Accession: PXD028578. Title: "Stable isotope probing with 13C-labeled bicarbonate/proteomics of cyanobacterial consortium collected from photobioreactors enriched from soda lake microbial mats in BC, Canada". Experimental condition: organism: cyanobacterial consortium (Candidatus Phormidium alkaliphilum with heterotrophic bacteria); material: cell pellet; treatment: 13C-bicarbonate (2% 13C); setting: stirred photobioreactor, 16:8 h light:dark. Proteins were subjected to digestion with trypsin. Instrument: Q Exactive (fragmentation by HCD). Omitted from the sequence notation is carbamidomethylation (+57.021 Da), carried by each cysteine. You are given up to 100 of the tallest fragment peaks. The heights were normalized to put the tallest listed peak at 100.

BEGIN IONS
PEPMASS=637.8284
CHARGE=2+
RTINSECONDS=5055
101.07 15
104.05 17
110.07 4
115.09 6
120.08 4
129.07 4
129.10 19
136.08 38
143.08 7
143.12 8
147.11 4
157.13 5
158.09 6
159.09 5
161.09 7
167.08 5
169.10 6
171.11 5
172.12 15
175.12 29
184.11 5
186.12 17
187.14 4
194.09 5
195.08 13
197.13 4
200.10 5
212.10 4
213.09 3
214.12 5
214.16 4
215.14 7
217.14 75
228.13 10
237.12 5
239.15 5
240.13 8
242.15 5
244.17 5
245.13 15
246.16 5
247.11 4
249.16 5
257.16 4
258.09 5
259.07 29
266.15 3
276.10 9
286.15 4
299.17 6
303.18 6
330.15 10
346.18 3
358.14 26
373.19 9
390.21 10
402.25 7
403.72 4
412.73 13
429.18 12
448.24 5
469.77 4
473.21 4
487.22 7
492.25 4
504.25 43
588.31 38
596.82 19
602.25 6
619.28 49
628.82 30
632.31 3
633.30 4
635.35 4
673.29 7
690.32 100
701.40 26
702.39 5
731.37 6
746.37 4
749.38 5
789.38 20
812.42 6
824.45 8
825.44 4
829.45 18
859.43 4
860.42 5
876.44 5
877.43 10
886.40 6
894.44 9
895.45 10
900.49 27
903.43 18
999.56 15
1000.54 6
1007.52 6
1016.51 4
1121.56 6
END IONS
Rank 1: QM[Oxidation]VAQLGENIR (confidence 99%)
Modifications: oxidation on M2
Theoretical neutral mass: 1273.6449 Da
Intensity explained: 28%
Backbone bonds with an ion: 7 of 10
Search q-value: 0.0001
Neutral mass: 1273.642 Da
Order not fixed by the main ion series: Q1-M2, G7-E8, N9-I10
Ions assigned:
m/z 101.07: a_1
m/z 104.05: immonium M
m/z 158.09: y_1-17
m/z 175.12: y_1
m/z 212.10: b_2-64
m/z 258.09: b_2-18
m/z 259.07: b_2-17
m/z 276.10: b_2
m/z 299.17: int(VAQ)
m/z 358.14: b_3-17
m/z 402.25: y_3
m/z 429.18: b_4-17
m/z 588.31: y_5
m/z 628.82: precursor-18^2
m/z 701.40: y_6
m/z 812.42: y_7-17
m/z 829.45: y_7
m/z 900.49: y_8
m/z 999.56: y_9
Probable second peptide in the scan: MIQKETYLNVADNSGAR (3+, m/z 637.32): b_2 245.13, y_2 246.16, y_3 303.18, b_3 373.19, y_4 390.21, y_5 504.25, y_6 619.28, y_7 690.32, b_6 731.37, y_8 789.38, b_7 894.44, y_9 903.43, b_8 1007.52, y_10 1016.51